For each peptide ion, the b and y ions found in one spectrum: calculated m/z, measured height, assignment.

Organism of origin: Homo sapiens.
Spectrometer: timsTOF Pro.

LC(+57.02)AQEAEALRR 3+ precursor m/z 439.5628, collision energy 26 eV
358.214 [58] y6++
422.735 [56] y7++
486.765 [58] y8++
515.341 [32] y4
522.283 [54] y9++
602.299 [100] y10++
644.384 [27] y5
715.421 [24] y6
844.464 [15] y7

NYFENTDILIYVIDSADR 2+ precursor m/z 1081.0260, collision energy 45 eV
278.114 [14] b2
425.182 [48] b3
554.225 [37] b4
563.242 [49] y5
668.267 [41] b5
676.326 [29] y6
769.315 [53] b6
775.394 [89] y7
884.342 [41] b7
938.458 [43] y8
997.426 [36] b8
1051.542 [56] y9
1164.626 [100] y10
1223.594 [41] b10
1485.726 [35] b12

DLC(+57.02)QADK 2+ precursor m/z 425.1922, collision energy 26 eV
262.140 [81] y2
333.177 [24] y3
461.235 [34] y4
588.245 [31] b5
621.266 [100] y5

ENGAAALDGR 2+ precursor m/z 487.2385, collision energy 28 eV
347.167 [33] y3
460.251 [73] y4
514.226 [39] b6
531.289 [36] y5
602.326 [100] y6
673.363 [21] y7
730.384 [36] y8
844.427 [9] y9

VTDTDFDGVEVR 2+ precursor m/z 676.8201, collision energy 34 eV
502.298 [47] y4
532.225 [79] b5
559.320 [87] y5
674.347 [66] y6
794.320 [63] b7
821.415 [79] y7
936.442 [65] y8
1037.490 [61] y9
1152.517 [100] y10
1253.564 [51] y11

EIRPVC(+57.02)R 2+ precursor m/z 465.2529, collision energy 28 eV
335.150 [35] y2
399.235 [31] b3
434.218 [28] y3
531.271 [100] y4
595.356 [21] b5
755.387 [25] b6

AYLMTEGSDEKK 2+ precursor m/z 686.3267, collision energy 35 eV
348.192 [88] b3
479.232 [63] b4
606.309 [75] y5
663.331 [100] y6
792.373 [78] y7
893.421 [52] y8
1024.462 [69] y9

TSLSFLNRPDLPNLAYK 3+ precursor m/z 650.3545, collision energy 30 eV
310.176 [47] y2
381.213 [38] y3
389.203 [44] b4
536.271 [30] b5
593.833 [64] y10++
649.356 [37] b6
650.854 [44] y11++
705.393 [30] y6
707.396 [33] y12++
780.930 [93] y13++
818.477 [46] y7
824.446 [100] y14++
880.988 [97] y15++
924.504 [44] y16++
1030.557 [22] y9
1300.701 [17] y11

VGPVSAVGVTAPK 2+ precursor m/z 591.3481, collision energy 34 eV
416.250 [56] y4
572.340 [62] y6
671.409 [24] y7
742.446 [100] y8
829.478 [90] y9
928.546 [61] y10
1082.620 [68] y12

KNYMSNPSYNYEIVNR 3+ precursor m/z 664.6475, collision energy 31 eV
388.230 [55] y3
501.314 [68] y4
630.357 [57] y5
738.324 [95] b6
793.420 [65] y6
835.377 [100] b7
907.463 [52] y7
922.409 [55] b8
1070.526 [60] y8

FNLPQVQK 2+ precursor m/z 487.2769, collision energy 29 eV
262.119 [18] b2
374.240 [47] y3
375.203 [10] b3
472.255 [24] b4
502.298 [31] y4
599.351 [100] y5
600.314 [26] b5
712.435 [38] y6
826.478 [15] y7

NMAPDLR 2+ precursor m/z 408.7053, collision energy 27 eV
288.203 [76] y2
403.230 [39] y3
500.283 [100] y4
571.320 [49] y5
702.360 [37] y6